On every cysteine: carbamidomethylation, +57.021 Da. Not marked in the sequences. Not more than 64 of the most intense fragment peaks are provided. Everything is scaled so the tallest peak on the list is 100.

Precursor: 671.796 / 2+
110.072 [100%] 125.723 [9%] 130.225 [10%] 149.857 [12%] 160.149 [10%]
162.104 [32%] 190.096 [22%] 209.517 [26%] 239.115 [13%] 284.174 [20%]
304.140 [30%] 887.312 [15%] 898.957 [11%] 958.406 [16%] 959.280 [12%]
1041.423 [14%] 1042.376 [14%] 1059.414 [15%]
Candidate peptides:
1) LNLCEDGPCHK | 60%
Observed mass: 1341.577 Da
Interpreted peaks:
ion	m/z
immonium H	110.072
y(2)	284.174
b(9)-H2O	1041.423
b(9)-NH3	1042.376
b(9)	1059.414

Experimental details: Source organism: Rattus norvegicus. Sample details: material: primary hippocampal neurons, immunoprecipitate; time: 10 days in vitro. The digest was prepared with trypsin. The mass spectrometer was Q Exactive HF-X. The peak lists were processed by MaxQuant, which moves fragments of known charge to their 1+ m/z.